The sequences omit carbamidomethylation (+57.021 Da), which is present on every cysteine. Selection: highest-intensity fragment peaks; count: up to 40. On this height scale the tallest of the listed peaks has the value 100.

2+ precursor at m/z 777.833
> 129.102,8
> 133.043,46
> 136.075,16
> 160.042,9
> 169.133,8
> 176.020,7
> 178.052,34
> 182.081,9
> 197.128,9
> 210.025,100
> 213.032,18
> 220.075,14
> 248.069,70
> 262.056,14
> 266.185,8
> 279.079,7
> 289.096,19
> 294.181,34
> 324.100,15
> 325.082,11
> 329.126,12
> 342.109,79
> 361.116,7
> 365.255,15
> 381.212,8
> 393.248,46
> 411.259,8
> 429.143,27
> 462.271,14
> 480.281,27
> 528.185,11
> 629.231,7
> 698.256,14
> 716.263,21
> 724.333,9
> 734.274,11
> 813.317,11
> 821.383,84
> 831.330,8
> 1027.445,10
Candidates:
* EACQGTSPPVVSCY 0.99
Molecular formula: C64H99N17O24S2 | Intensity explained: 55% | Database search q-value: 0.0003 | Source protein: Ly6/PLAUR domain-containing protein 3 (LYPD3, O95274) | Termini: one end was not made by the enzyme
Identified fragments:
m/z 821.38: y7
m/z 342.11: y2
m/z 393.25: int(PPVV)
m/z 133.04: Imm-C(cam)
m/z 294.18: int(PPV)
m/z 429.14: y3
m/z 480.28: int(PPVVS)
m/z 716.26: b7-H2O
m/z 136.08: Imm-Y
m/z 324.10: y2-H2O
m/z 528.19: b5-H2O
m/z 734.27: b7
m/z 813.32: b8-H2O
m/z 1027.45: b10
m/z 182.08: y1
m/z 724.33: y6
m/z 381.21: int(SPPV)
m/z 831.33: b8
m/z 361.12: b3
m/z 629.23: b6-H2O

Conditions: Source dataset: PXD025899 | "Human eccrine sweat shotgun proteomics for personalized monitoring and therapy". This sample is of Homo sapiens origin. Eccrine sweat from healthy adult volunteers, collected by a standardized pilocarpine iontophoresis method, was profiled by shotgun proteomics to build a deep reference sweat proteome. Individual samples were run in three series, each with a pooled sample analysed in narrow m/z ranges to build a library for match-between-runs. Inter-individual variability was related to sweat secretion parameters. The sample: material: eccrine sweat; clinical group: healthy. Digest: trypsin. Instrument: Q Exactive Plus. These are deconvoluted peaks, so an ion of higher charge, the precursor included, can appear at its 1+ m/z.